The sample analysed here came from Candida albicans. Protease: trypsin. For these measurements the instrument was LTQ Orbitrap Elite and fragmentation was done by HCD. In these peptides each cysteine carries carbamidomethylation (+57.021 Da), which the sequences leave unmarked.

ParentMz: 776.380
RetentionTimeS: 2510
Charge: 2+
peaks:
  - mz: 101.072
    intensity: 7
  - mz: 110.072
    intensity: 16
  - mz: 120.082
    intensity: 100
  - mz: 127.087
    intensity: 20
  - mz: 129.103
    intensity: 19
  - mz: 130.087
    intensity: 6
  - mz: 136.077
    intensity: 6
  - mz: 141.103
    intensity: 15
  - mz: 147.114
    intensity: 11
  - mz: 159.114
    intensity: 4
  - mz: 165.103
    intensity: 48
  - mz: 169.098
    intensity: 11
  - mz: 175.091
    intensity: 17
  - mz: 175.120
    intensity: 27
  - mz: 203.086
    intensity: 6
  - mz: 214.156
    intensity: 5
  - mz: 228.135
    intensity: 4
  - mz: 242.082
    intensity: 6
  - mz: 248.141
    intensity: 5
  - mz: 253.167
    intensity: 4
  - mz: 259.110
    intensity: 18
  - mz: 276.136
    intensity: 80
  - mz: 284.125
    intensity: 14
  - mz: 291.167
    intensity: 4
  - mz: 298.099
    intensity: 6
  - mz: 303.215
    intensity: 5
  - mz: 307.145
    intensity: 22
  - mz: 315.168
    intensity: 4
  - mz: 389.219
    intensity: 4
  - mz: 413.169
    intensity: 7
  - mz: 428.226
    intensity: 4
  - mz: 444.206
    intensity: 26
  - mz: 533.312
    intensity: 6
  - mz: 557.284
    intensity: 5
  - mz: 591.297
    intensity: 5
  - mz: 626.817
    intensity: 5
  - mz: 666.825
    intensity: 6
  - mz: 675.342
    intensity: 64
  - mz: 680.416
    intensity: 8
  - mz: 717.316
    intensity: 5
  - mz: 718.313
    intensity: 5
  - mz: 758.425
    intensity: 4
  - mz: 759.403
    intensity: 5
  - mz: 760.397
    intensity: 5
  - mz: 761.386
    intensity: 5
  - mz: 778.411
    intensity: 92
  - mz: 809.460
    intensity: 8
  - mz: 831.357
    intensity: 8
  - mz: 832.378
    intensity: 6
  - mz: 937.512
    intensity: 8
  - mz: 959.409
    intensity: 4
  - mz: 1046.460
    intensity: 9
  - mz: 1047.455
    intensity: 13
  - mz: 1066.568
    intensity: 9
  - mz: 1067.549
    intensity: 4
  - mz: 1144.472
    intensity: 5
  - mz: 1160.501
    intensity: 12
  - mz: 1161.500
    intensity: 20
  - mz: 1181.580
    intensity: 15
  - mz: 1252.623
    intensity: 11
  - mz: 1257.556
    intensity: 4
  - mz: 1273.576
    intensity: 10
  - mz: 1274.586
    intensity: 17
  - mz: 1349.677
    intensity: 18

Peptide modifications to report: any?
Nope.

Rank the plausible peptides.
  AMPADEQETYIKR, 0.99

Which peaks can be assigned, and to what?
imm(Q) = 101.072; imm(Y) = 136.077; a2 = 175.091; y1 = 175.120; b2 = 203.086; int(PAD) = 284.125; y2 = 303.215; int(PADE) = 413.169; y9²⁺ = 591.297; y10²⁺ = 626.817; y11-NH3²⁺ = 666.825; y11²⁺ = 675.342; y5 = 680.416; y6 = 809.460; y7 = 937.512; y8 = 1066.568; y9 = 1181.580; y10 = 1252.623; y11 = 1349.677
Looks chimeric with: FQINSQNCIHCK (2+, m/z 774.86): y1 = 147.114; b2 = 276.136; y2 = 307.145; b3 = 389.219; y3 = 444.206; y5 = 717.316; y8 = 1046.460; y9 = 1160.501; y10 = 1273.576